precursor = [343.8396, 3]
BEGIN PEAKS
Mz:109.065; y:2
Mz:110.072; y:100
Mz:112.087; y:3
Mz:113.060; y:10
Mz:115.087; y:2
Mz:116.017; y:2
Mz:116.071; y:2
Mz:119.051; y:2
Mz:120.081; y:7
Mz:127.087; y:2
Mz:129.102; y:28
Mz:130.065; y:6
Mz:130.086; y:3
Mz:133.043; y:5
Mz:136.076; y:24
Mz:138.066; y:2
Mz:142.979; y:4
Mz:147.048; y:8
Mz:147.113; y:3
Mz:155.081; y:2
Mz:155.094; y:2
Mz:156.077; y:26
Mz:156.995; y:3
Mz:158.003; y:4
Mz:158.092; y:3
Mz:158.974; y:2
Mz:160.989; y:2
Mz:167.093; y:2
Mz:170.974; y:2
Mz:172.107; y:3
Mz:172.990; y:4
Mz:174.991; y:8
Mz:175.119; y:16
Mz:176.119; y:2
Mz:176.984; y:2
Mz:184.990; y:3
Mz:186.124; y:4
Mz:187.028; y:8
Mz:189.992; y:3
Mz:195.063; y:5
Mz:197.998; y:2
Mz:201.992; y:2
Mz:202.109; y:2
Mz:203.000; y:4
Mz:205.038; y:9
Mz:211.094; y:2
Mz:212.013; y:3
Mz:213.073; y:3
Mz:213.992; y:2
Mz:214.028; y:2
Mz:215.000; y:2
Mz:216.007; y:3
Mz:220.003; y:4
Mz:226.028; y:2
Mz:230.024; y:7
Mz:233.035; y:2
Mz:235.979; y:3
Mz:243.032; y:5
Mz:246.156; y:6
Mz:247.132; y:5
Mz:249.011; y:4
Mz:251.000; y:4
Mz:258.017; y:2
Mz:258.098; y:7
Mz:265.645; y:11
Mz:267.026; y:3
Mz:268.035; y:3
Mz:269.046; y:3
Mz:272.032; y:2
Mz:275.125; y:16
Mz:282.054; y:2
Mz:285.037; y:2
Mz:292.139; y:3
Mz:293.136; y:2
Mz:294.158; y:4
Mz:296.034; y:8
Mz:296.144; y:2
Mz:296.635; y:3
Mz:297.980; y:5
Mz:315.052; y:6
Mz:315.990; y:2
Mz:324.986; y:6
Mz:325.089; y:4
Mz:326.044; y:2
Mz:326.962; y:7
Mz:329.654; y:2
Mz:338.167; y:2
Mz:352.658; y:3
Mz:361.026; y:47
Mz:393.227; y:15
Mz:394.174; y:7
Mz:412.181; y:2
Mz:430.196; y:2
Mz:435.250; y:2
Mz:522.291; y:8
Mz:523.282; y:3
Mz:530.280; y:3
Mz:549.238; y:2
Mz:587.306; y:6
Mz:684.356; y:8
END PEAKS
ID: C[Carbamidomethyl]GKPGHFAR (prob. 99%)
Modified residues: carbamidomethylation on C1 | Theoretical neutral mass: 1028.4974 Da | Precursor mass error: -0.4 ppm | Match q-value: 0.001 | Order taken from the database: C1-K3
Fragment assignments:
175.119  y1
246.156  y2
393.227  y3
530.280  y4
265.645  y4++
587.306  y5
294.158  y5++
684.356  y6
158.092  y1-NH3
133.043  a1
338.167  p-NH3+++
292.139  int. PGH
110.072  imm H
112.087  imm R-NH3
120.081  imm F

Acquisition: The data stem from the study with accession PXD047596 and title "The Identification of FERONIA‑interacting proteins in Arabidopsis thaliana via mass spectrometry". The sample was obtained from Arabidopsis thaliana. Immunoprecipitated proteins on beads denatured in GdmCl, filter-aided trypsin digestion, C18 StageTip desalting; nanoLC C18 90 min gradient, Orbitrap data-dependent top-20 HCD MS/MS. The proteins were cleaved with trypsin. The fragmentation method was HCD, and the measurements were made on Q Exactive HF-X.